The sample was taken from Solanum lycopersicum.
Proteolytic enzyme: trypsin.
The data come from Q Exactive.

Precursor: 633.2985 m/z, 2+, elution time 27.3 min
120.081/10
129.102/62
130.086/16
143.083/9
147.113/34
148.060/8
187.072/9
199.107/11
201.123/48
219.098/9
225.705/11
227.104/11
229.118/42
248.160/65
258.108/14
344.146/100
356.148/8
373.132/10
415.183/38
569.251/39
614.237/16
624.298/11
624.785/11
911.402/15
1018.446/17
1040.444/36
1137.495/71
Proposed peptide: KPEEEEFETK
Match probability: 99%
Chemical formula: C55H84N12O22
Calculated monoisotopic mass: 1264.5823 Da
Precursor error: +0.1 ppm
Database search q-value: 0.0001
Taxon: Solanum lycopersicum
Stretches of unproven order: E4-E8
Labelled peaks:
y9 1137.495
y2 248.160
y1-H2O 129.102
y9 2+ 569.251
y8 1040.444
y1 147.113
b8 1018.446
y1-NH3 130.086
y7 911.402
int(PE-CO) 199.107
precursor-NH3 2+ 624.785
int(PE) 227.104
precursor-H2O 2+ 624.298
imm F 120.081
int(PEE) 356.148